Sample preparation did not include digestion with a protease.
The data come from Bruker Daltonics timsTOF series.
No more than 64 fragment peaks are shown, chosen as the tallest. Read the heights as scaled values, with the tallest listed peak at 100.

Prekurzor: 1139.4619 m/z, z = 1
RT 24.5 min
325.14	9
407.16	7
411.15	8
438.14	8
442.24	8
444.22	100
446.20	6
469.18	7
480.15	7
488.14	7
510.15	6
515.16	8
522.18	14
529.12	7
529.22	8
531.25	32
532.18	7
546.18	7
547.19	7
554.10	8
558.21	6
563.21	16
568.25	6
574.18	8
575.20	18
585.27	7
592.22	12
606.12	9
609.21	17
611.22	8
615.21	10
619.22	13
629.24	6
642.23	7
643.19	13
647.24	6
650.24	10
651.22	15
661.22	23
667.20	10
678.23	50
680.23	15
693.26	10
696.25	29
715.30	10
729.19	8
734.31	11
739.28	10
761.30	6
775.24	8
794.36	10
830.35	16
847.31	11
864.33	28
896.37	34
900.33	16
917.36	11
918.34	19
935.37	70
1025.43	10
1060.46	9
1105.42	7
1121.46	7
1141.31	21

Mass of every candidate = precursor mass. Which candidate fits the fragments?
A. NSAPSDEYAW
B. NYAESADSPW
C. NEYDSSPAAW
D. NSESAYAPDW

Option C, NEYDSSPAAW. b and y ions matched: 4 for A, 2 for B, 8 for C and 2 for D.

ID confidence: high, 99%
Assignments: 444.22 [y4], 522.18 [b4], 531.25 [y5], 609.21 [b5], 678.23 [b6-H2O], 696.25 [b6], 715.30 [y7-H2O], 847.31 [b8-NH3], 864.33 [b8], 896.37 [y8], 917.36 [b9-H2O], 918.34 [b9-NH3], 935.37 [b9], 1121.46 [p-H2O]